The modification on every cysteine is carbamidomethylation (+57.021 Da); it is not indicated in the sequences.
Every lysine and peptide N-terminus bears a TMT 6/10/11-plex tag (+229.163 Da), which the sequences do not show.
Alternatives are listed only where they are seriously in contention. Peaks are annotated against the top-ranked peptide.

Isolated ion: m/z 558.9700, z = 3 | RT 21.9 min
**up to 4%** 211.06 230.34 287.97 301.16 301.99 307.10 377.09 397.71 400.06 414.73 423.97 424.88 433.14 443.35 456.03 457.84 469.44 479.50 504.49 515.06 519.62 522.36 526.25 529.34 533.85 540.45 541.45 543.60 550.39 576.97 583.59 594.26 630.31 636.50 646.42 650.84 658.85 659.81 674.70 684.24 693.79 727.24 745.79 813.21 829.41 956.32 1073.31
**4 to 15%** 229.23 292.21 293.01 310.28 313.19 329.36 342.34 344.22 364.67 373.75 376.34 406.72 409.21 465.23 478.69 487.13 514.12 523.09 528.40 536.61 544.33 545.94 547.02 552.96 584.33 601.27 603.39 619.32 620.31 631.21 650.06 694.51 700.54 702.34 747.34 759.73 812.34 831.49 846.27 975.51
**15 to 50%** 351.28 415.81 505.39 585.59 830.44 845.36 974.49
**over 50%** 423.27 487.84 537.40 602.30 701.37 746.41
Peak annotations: 329.36 (b1), 351.28 (y4^2), 376.34 (y1), 415.81 (y5^2), 423.27 (b7^2), 465.23 (y6^2), 487.84 (b8^2), 505.39 (y2), 528.40 (b9-18^2), 537.40 (b9^2), 544.33 (b4), 584.33 (y3-18), 585.59 (b10^2), 602.30 (y3), 701.37 (y4), 702.34 (y4+i), 746.41 (b6), 747.34 (b6+i), 830.44 (y5), 831.49 (y5+i), 845.36 (b7), 846.27 (b7+i), 974.49 (b8), 975.51 (b8+i)
Peptide: VGGTSDVEVN(-nh3)EK
P(correct): 75%
Not ruled out: none close
Precursor neutral mass: 1673.888 Da

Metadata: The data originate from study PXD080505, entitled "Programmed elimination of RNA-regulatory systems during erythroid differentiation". Species in the dataset: Homo sapiens and Mus musculus. The study asks how the CTLH (GID) ubiquitin ligase complex, directed by YPEL5, eliminates RNA-regulatory proteins during late erythropoiesis. These runs are the 12 basic reversed-phase fractions of one TMT-multiplexed proteomics experiment on sorted blood reticulocytes, apparently comparing mice deficient in UBE2H or MAEA (CTLH pathway components) with controls. Sample details: material: sorted blood reticulocytes; method: TMT multiplexed, SPS-MS3 with FAIMS; fraction: BPRP fraction 08. The protease used was trypsin. Frag. method: CID. Expect fragment mass errors of up to 0.5 m/z.